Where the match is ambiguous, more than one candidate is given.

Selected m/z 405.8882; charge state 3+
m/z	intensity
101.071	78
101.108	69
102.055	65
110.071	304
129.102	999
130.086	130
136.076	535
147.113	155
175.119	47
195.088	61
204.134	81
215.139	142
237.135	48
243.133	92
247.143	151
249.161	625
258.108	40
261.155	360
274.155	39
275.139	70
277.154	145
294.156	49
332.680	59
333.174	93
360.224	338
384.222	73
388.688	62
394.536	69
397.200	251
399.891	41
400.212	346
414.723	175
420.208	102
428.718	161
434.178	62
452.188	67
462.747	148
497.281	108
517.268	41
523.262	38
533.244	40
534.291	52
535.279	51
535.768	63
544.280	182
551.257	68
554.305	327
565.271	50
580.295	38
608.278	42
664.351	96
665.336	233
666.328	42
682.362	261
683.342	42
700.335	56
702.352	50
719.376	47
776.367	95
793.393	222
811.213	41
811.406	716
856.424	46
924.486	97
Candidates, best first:
- KYIEQGHVGGK	99%
Elemental formula: C54H86N16O16 | Calculated monoisotopic mass: 1214.6408 Da | Explained intensity: 85% | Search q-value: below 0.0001 | Source protein: Putative K(+)-stimulated pyrophosphate-energized sodium pump (hppA, B2ULG2) | Location: 682-692 | Taxon: Akkermansia muciniphila | Order not fixed by the main ion series: none
Peak labels: 101.07: imm Q; 101.11: a1; 102.06: imm E; 110.07: imm H; 129.10: y1-H2O; 130.09: y1-NH3; 136.08: imm Y; 147.11: y1; 195.09: int. GH; 204.13: y2; 215.14: int. IE-CO; 237.14: int. HV; 243.13: int. IE; 249.16: int. YI-CO; 258.11: int. EQ; 261.16: y3; 274.16: b2-H2O; 275.14: b2-NH3; 277.15: int. YI; 294.16: int. GHV; 333.17: y7-NH3²⁺; 360.22: y4; 397.20: y8-H2O²⁺; 400.21: precursor-NH3³⁺; 420.21: b7-NH3²⁺; 428.72: b7²⁺; 452.19: int. EQGH; 462.75: y9²⁺; 497.28: y5; 517.27: b4-NH3; 534.29: b4; 535.28: b10²⁺; 535.77: y10-NH3²⁺; 544.28: y10²⁺; 554.31: y6; 665.34: y7-NH3; 682.36: y7; 702.35: b6-NH3; 719.38: b6; 793.39: y8-H2O; 811.41: y8; 856.42: b7; 924.49: y9

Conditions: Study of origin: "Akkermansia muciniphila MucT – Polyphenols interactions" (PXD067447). The specimen is from Akkermansia muciniphila ATCC BAA-835. Recorded for this sample: strain: MucT (ATCC BAA-835); material: cells; medium: basal medium; treatment: vehicle control; time: 12 h. The digesting enzyme was trypsin. Data were collected with HCD fragmentation on Orbitrap Exploris 480.